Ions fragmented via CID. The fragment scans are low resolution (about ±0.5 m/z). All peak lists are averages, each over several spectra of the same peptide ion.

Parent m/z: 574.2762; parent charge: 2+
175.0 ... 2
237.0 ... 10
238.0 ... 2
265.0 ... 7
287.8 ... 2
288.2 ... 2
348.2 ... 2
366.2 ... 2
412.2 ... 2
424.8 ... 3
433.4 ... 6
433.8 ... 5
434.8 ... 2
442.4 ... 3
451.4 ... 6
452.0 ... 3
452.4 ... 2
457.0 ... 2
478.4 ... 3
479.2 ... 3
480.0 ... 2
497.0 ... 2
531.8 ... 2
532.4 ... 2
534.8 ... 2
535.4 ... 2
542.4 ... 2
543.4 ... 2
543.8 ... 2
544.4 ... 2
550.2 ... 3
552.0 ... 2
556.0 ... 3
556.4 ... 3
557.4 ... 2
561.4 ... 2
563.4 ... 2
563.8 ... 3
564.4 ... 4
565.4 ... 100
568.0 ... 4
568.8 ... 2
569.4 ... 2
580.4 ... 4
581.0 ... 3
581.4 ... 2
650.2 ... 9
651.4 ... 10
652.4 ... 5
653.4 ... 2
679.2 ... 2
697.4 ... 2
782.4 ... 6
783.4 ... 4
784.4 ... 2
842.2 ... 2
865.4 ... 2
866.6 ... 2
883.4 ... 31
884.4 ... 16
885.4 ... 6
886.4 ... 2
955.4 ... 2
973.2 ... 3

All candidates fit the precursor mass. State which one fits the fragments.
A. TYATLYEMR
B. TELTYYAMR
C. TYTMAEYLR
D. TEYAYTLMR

Pick C, TYTMAEYLR. Matched ions (b and y): 8 for A, 3 for B, 14 for C and 3 for D.

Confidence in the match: 0.99
Explained peaks: {"288.2": "y(2)", "451.4": "y(3)", "580.4": "y(4)", "651.4": "y(5)", "782.4": "y(6)", "883.4": "y(7)", "265.0": "b(2)", "366.2": "b(3)", "697.4": "b(6)", "865.4": "y(7)-H2O", "348.2": "b(3)-H2O", "550.2": "b(5)-H2O", "679.2": "b(6)-H2O", "955.4": "b(8)-H2O", "237.0": "a(2)", "565.4": "prec-H2O 2+", "652.4": "y(5) 13C", "783.4": "y(6) 13C", "884.4": "y(7) 13C"}